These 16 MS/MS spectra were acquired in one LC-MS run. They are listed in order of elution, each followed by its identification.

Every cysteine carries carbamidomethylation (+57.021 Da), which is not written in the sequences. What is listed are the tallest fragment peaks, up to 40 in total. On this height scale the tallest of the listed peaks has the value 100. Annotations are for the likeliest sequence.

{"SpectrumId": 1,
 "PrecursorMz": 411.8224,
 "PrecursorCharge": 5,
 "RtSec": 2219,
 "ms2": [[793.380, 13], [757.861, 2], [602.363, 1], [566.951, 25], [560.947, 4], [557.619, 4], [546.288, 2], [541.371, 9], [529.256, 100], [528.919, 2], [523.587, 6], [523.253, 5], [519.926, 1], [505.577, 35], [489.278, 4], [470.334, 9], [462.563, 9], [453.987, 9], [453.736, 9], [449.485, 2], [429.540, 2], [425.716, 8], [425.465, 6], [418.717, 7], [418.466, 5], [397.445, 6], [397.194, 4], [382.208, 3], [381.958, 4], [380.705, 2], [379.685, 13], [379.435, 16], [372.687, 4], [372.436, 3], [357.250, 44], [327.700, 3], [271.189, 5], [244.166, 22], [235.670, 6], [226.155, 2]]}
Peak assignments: 244.166 -> y2 +PK | 357.250 -> y3 +L | 470.334 -> y4 +I | 235.670 -> y4++ | 541.371 -> y5 +A | 271.189 -> y5++ | 429.540 -> b11+++ | 462.563 -> b12+++ +V | 757.861 -> b13++ +E | 505.577 -> b13+++ | 793.380 -> b14++ +A | 529.256 -> b14+++ | 566.951 -> b15+++ +I | 226.155 -> y2-H2O | 546.288 -> y10-NH3++
Peptide call: SCHVIPRPHSDVEAILPK - 90%

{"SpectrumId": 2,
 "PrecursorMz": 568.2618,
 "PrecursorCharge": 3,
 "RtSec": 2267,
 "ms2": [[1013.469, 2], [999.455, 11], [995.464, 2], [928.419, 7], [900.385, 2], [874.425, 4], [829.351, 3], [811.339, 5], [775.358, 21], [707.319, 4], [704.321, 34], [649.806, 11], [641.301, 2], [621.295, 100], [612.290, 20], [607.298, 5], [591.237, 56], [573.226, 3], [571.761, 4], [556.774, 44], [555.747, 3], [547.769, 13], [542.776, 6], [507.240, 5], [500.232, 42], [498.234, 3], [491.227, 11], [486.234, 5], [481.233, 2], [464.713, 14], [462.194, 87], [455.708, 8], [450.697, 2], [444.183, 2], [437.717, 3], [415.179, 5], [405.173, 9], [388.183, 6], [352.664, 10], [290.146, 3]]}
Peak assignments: 290.146 -> y2 +DR | 405.173 -> y3 +D | 462.194 -> y4 +G | 591.237 -> y5 +E | 704.321 -> y6 +I | 352.664 -> y6++ | 775.358 -> y7 +A | 388.183 -> y7++ | 874.425 -> y8 +V | 437.717 -> y8++ | 481.233 -> y9++ +S | 829.351 -> b8 | 415.179 -> b8++ | 928.419 -> b9 +V | 464.713 -> b9++ | 999.455 -> b10 +A | 500.232 -> b10++ | 556.774 -> b11++ +I | 621.295 -> b12++ +E | 649.806 -> b13++ +G | 707.319 -> b14++ +D | 444.183 -> y4-H2O | 573.226 -> y5-H2O | 811.339 -> b8-H2O | 455.708 -> b9-H2O++ | 491.227 -> b10-H2O++ | 547.769 -> b11-H2O++ | 612.290 -> b12-H2O++
Peptide call: VSHGDM(ox)VSVAIEGDDR - 99%

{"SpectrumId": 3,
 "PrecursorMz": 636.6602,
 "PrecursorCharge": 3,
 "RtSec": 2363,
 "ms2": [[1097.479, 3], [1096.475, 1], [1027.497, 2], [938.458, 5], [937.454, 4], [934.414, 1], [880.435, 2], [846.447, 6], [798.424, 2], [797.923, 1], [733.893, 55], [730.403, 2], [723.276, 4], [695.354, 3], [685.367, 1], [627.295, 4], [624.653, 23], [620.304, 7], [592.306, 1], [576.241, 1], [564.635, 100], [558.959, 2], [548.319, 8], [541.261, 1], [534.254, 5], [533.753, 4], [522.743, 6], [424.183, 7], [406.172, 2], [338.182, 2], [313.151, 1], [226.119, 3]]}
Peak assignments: 730.403 -> y6 | 685.367 -> y12++ | 733.893 -> y13++ +P | 797.923 -> y14++ +Q | 846.447 -> y15++ +P | 564.635 -> y15+++ | 424.183 -> b4-H2O | 620.304 -> b6-H2O | 313.151 -> int SPQ | 541.261 -> int PTLND | 798.424 -> y14++ iso1
Peptide call: ESPQPVPTLNDQMARPK - 90%

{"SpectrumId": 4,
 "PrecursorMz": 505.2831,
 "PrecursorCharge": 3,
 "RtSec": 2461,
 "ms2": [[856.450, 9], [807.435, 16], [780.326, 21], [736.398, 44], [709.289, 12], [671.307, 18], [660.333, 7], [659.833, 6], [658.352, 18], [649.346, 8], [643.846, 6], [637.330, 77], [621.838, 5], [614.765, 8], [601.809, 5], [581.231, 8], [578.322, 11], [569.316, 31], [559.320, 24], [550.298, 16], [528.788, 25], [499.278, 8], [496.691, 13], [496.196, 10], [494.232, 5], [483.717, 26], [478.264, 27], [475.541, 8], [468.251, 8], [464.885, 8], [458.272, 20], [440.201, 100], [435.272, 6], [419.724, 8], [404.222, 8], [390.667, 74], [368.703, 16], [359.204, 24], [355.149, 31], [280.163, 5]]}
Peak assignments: 359.204 -> y3 +SPR | 458.272 -> y4 +V | 559.320 -> y5 +T | 280.163 -> y5++ | 601.809 -> y12++ | 658.352 -> y13++ +L | 856.450 -> b9 | 649.346 -> y13-H2O++ | 499.278 -> parent-H2O+++
Peptide call: VVLASNGSQVTVSPR - 90%

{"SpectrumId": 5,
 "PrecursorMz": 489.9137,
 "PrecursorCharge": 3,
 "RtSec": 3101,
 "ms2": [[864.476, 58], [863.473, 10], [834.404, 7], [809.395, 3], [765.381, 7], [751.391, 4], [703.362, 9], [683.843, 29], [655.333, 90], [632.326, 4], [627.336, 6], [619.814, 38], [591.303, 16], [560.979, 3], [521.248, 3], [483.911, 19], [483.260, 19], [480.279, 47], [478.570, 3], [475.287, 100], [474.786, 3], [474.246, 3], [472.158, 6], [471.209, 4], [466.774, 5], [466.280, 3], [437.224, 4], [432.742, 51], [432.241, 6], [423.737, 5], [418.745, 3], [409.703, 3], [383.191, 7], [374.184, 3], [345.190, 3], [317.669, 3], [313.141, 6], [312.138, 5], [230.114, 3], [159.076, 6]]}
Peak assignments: 632.326 -> y6 | 703.362 -> y7 +A | 834.404 -> y8 +M | 474.246 -> y9++ +I | 591.303 -> y11++ +PH | 619.814 -> y12++ +G | 655.333 -> y13++ +A | 437.224 -> y13+++ | 683.843 -> y14++ +G | 159.076 -> b2 +TG | 230.114 -> b3 +A | 521.248 -> b6 +GPH | 317.669 -> b7++ +I | 383.191 -> b8++ +M | 374.184 -> b8-H2O++ | 409.703 -> b9-H2O++ | 483.911 -> parent-H2O+++
Peptide call: TGAGPHIMAADEAVK - 99%

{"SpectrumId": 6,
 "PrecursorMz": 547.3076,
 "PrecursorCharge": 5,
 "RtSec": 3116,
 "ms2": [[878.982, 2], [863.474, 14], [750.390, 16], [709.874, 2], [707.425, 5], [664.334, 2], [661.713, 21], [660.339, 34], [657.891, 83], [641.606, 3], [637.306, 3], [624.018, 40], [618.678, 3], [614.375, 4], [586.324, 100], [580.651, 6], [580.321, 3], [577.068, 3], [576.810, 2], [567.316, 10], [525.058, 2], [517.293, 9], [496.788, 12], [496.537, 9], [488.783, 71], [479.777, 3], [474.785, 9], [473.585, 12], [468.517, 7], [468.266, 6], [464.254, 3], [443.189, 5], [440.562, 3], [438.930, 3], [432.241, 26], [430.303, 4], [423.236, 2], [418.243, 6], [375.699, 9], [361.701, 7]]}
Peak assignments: 430.303 -> y4 | 614.375 -> y11++ | 657.891 -> y12++ +S | 438.930 -> y12+++ | 707.425 -> y13++ +V | 567.316 -> y16+++ +GND | 878.982 -> y17++ +G | 586.324 -> y17+++ | 624.018 -> y18+++ +L | 661.713 -> y19+++ +I | 637.306 -> b8 | 750.390 -> b9 +I | 375.699 -> b9++ | 863.474 -> b10 +I | 432.241 -> b10++ | 488.783 -> b11++ +L | 517.293 -> b12++ +G | 660.339 -> b15++ +GND | 709.874 -> b16++ +V | 423.236 -> b10-H2O++ | 479.777 -> b11-H2O++
Peptide call: GGAGHGSLIILGGNDVSDVKRGIEVALK - 90%

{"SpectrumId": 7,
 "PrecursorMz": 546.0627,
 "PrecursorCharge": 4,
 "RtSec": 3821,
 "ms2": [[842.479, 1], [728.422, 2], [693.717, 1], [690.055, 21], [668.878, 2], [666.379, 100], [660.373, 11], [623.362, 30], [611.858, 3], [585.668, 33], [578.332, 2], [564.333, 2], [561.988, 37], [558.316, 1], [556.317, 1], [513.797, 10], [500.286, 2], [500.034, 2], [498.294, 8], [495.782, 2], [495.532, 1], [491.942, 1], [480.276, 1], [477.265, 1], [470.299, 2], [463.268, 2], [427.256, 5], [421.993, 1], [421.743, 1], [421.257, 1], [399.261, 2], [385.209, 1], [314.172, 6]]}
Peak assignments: 421.257 -> y3 +VFR | 558.316 -> y4 +H | 728.422 -> y6 +GI | 513.797 -> y9++ +NAL | 611.858 -> y11++ +PV | 668.878 -> y12++ +N | 491.942 -> y13+++ +H | 842.479 -> y15++ +PL | 561.988 -> y15+++ | 585.668 -> y16+++ +A | 623.362 -> y17+++ +L | 666.379 -> y18+++ +E | 500.034 -> y18++++ | 690.055 -> y19+++ +A | 314.172 -> b3 +LAE | 427.256 -> b4 +L | 498.294 -> b5 +A | 480.276 -> b9++ | 578.332 -> b11++ +PV | 399.261 -> a4 | 470.299 -> a5 | 385.209 -> int AELA | 500.286 -> y18++++ iso1
Peptide call: LAELAPLHNPVNALGIHVFR - 99%

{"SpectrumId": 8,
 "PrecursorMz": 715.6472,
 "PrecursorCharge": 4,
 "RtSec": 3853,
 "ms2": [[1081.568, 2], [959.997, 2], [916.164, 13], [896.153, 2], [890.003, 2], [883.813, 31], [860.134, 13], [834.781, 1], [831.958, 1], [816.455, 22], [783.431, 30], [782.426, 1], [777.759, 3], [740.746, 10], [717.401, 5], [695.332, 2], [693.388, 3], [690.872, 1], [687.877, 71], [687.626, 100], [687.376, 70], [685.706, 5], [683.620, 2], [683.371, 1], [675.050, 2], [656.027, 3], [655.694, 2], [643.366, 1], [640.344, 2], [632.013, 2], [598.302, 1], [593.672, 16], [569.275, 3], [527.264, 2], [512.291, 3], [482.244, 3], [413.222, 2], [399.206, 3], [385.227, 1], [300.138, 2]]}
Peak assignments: 890.003 -> y16++ | 593.672 -> y16+++ | 632.013 -> y17+++ +D | 655.694 -> y18+++ +A | 693.388 -> y19+++ +L | 740.746 -> y21+++ +AA | 783.431 -> y22+++ +Q | 816.455 -> y23+++ +V | 860.134 -> y24+++ +M | 883.813 -> y25+++ +A | 916.164 -> y26+++ +P | 687.376 -> y26++++ | 413.222 -> b4 | 512.291 -> b5 +V | 640.344 -> b6 +Q | 782.426 -> b8 +AA | 1081.568 -> b11 +LAD | 831.958 -> y15-NH3++ | 385.227 -> a4 | 300.138 -> int PAM | 399.206 -> int PAMV | 527.264 -> int PAMVQ | 598.302 -> int PAMVQA | 656.027 -> y18+++ iso1 | 687.626 -> y26++++ iso1 | 687.877 -> y26++++ iso2
Peptide call: IPAMVQAALADVTLRTNPRPANAEAIR - 90%

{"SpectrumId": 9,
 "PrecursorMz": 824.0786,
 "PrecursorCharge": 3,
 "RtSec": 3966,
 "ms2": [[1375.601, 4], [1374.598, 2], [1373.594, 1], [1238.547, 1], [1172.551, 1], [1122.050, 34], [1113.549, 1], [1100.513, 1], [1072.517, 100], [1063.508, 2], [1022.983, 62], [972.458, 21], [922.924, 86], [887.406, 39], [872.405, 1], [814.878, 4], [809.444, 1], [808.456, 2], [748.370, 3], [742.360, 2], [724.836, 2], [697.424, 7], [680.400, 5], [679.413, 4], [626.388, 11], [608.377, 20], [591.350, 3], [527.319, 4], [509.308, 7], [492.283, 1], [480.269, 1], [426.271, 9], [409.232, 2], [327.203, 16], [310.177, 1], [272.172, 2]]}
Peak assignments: 272.172 -> y2 +PR | 409.232 -> y3 +H | 480.269 -> y4 +A | 887.406 -> y15++ | 922.924 -> y16++ +A | 972.458 -> y17++ +V | 1022.983 -> y18++ +T | 1072.517 -> y19++ +V | 1122.050 -> y20++ +V | 748.370 -> y20+++ | 327.203 -> b3 +NLV | 426.271 -> b4 +V | 527.319 -> b5 +T | 626.388 -> b6 +V | 697.424 -> b7 +A | 1063.508 -> y19-H2O++ | 310.177 -> b3-NH3 | 509.308 -> b5-H2O | 608.377 -> b6-H2O | 679.413 -> b7-H2O | 680.400 -> b7-NH3 | 808.456 -> b8-H2O | 809.444 -> b8-NH3
Peptide call: NLVVTVAEPTFEATQQMMAHPR - 90%

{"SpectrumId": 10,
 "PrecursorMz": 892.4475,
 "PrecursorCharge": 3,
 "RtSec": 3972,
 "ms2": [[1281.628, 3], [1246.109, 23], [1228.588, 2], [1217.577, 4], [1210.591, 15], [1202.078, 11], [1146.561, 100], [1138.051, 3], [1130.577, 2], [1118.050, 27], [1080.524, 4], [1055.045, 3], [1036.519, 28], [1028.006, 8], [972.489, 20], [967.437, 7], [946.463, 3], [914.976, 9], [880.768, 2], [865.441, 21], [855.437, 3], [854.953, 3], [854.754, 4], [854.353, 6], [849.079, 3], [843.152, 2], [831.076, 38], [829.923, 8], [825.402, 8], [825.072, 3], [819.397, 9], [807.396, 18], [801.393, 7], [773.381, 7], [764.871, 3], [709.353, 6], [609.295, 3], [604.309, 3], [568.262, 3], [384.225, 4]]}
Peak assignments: 568.262 -> y4 | 854.353 -> y7 +NGD | 967.437 -> y8 +I | 1080.524 -> y9 +I | 1217.577 -> y10 +H | 609.295 -> y10++ | 709.353 -> y12++ +SL | 773.381 -> y13++ +Q | 829.923 -> y14++ +I | 865.441 -> y15++ +A | 914.976 -> y16++ +V | 972.489 -> y17++ +D | 1036.519 -> y18++ +Q | 1118.050 -> y19++ +Y | 1146.561 -> y20++ +G | 1210.591 -> y21++ +Q | 807.396 -> y21+++ | 1246.109 -> y22++ +A | 831.076 -> y22+++ | 1281.628 -> y23++ +A | 854.754 -> y23+++ | 384.225 -> b4 | 604.309 -> b6 +GY | 946.463 -> b9 +QDV | 1130.577 -> b11 +AI | 854.953 -> b16++ | 764.871 -> y13-NH3++ | 1028.006 -> y18-NH3++ | 1138.051 -> y20-NH3++ | 1202.078 -> y21-NH3++
Peptide call: LAAQGYQDVAIQSLHIINGDEYEK - 99%

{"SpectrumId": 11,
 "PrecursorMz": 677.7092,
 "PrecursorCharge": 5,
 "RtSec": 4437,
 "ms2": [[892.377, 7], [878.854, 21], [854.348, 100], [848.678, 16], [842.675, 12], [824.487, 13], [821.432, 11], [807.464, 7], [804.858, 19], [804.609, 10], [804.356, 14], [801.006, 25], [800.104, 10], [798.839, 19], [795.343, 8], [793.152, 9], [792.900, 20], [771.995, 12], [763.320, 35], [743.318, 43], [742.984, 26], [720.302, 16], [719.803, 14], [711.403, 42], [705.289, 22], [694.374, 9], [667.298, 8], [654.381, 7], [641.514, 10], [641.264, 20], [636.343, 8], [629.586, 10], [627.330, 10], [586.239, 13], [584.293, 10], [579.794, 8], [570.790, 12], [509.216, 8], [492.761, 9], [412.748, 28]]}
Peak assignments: 719.803 -> y12++ | 763.320 -> y13++ +S | 509.216 -> y13+++ | 798.839 -> y14++ +A | 878.854 -> y15++ +C | 586.239 -> y15+++ | 705.289 -> y18+++ +DLE | 742.984 -> y19+++ +L | 771.995 -> y20+++ +S | 801.006 -> y21+++ +S | 854.348 -> y22+++ +C | 711.403 -> b7 | 824.487 -> b8 +I | 694.374 -> b7-NH3 | 807.464 -> b8-NH3 | 720.302 -> y12++ iso1 | 743.318 -> y19+++ iso1
Peptide call: AVLAENLICSSLDLECASSNDQTFTHSDMR - 90%

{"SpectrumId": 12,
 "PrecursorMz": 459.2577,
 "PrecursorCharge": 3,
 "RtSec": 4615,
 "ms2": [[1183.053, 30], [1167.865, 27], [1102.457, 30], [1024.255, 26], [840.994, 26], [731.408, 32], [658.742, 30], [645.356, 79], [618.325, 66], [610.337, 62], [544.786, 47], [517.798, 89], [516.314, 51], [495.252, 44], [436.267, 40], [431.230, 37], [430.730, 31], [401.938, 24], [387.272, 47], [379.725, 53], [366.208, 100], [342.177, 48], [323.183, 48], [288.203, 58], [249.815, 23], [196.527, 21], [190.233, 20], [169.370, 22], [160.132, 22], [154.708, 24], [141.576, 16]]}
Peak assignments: 288.203 -> y2 +IR | 387.272 -> y3 +V | 516.314 -> y4 +E | 645.356 -> y5 +E | 323.183 -> y5++ | 731.408 -> b7
Peptide call: GIGQYLVEEVIR - 90%

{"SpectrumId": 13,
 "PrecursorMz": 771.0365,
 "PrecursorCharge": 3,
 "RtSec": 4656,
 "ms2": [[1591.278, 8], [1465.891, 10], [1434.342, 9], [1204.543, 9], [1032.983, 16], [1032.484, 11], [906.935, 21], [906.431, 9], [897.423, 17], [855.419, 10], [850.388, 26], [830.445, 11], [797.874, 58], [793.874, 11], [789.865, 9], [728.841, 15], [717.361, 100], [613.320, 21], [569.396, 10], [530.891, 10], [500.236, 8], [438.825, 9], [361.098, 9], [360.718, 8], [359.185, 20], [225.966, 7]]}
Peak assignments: 717.361 -> y6 | 359.185 -> y6++ | 830.445 -> y7 +L | 728.841 -> y12++ | 906.431 -> y16++ | 500.236 -> b5 | 613.320 -> b6 +I | 855.419 -> b9 +NGA | 1204.543 -> b12 +SFD | 897.423 -> y16-H2O++
Peptide call: AAEDIINGASFDYNLPCIAEK - 90%

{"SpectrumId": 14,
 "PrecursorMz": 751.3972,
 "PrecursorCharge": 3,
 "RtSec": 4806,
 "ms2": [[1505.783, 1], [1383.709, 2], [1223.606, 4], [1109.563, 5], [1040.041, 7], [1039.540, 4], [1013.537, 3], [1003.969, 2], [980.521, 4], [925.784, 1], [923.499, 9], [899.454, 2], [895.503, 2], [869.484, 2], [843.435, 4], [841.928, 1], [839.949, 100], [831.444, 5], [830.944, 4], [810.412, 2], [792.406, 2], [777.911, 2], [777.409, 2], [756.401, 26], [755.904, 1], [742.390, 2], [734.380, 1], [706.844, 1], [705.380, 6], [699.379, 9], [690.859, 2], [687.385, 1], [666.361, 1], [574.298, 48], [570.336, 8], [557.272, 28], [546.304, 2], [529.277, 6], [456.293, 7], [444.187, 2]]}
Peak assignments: 456.293 -> y4 | 570.336 -> y5 +N | 699.379 -> y6 +E | 756.401 -> y7 +G | 869.484 -> y8 +L | 1013.537 -> y10 +SG | 705.380 -> y13++ +PWL | 755.904 -> y14++ +T | 839.949 -> y16++ +PA | 574.298 -> b6 | 742.390 -> b8 +PA | 843.435 -> b9 +T | 1383.709 -> b14 | 830.944 -> y16-H2O++ | 444.187 -> b5-NH3 | 557.272 -> b6-NH3 | 546.304 -> a6 | 666.361 -> int PATPWL | 831.444 -> y16-H2O++ iso1
Peptide call: FNAAGIPATPWLSGLGENPAIR - 90%

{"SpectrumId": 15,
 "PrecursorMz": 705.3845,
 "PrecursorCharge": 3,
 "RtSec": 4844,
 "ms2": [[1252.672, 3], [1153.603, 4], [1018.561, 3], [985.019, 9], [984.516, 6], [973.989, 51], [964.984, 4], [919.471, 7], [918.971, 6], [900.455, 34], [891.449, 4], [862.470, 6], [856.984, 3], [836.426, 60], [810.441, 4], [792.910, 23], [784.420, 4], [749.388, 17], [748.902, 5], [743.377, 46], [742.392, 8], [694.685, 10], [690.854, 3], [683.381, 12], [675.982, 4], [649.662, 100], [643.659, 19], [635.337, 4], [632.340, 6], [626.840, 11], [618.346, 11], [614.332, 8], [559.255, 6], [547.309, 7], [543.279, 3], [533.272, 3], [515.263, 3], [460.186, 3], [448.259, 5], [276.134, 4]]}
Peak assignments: 547.309 -> y5 | 618.346 -> y6 +A | 749.388 -> y7 +M | 862.470 -> y8 +L | 1018.561 -> y10 +GV | 856.984 -> y18++ | 515.263 -> b5 | 614.332 -> b6 +V | 742.392 -> b8 +GA | 1153.603 -> b13 | 1252.672 -> b14 +V
Peptide call: ACGIIVGAPASVGVLMADTALK - 90%

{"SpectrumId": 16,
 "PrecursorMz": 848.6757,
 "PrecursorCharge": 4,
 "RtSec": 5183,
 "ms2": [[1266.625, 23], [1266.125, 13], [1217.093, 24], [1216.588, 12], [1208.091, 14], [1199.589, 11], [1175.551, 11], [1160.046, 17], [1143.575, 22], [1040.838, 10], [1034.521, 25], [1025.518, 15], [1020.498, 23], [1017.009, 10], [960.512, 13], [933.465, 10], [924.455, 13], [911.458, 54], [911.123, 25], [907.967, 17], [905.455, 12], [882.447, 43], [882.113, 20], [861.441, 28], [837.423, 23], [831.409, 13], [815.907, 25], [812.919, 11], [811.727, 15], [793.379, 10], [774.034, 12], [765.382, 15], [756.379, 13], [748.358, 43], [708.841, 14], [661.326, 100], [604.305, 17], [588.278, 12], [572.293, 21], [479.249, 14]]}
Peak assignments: 604.305 -> y6 | 661.326 -> y7 +G | 748.358 -> y8 +S | 861.441 -> y9 +I | 960.512 -> y10 +V | 933.465 -> b9 | 1020.498 -> b10 +S | 1160.046 -> b23++ | 1216.588 -> b24++ +L | 1266.125 -> b25++ +V | 1217.093 -> b24++ iso1 | 1266.625 -> b25++ iso1
Peptide call: SANVEVVAYSSPAHGTSFSNEAILVISGDSGAVR - 90%

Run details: Organism: Salmonella enterica subsp. enterica serovar Typhimurium str. LT2. Chemical probes were used to study the native assembly state of a bacterial microcompartment from Salmonella typhimurium LT2. Purified microcompartments were cross-linked with DSSO and analysed by cross-linking mass spectrometry to map protein-protein interactions among shell and cargo proteins. The runs are search results of one cross-linked sample acquired with different fragmentation strategies. The sample: strain: LT2; treatment: DSSO cross-linker. Proteolysis was carried out with trypsin. Acquired on Orbitrap Fusion Lumos with CID.